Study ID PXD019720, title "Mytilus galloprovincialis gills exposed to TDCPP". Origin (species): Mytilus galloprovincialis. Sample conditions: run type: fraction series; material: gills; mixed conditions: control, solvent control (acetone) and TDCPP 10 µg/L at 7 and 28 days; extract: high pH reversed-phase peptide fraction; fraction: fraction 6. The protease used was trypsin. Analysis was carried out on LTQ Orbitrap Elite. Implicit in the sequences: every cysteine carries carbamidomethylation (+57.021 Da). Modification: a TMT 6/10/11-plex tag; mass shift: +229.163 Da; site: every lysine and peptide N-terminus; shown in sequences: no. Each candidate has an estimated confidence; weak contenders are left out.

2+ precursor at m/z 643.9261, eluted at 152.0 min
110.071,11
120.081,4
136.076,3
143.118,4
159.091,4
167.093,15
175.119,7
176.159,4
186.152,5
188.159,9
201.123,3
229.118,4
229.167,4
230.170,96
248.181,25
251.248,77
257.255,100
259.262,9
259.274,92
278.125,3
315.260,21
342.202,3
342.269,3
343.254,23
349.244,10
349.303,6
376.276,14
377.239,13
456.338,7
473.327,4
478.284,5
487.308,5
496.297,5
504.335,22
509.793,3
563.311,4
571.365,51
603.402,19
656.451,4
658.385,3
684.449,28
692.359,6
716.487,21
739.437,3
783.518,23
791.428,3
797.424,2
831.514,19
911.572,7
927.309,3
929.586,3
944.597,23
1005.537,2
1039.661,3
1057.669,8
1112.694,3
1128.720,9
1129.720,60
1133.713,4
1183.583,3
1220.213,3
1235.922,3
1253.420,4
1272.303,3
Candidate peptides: {"ILDLVQK": "fairly high"}
Modified residues: only the fixed ones; Chemical formula: C54[13C]8H109N11[15N]2O15; Calculated monoisotopic mass: 1285.8375 Da; Cleavages seen: 6 of 6; Measured neutral mass: 1285.838 Da
Peak annotations:
230.170 tag ion
315.260 a1
342.202 internal LDL
343.254 b1
376.276 y1
456.338 b2
487.308 y2-NH3
504.335 y2
571.365 b3
603.402 y3
656.451 a4
684.449 b4
716.487 y4
783.518 b5
831.514 y5
911.572 b6
944.597 y6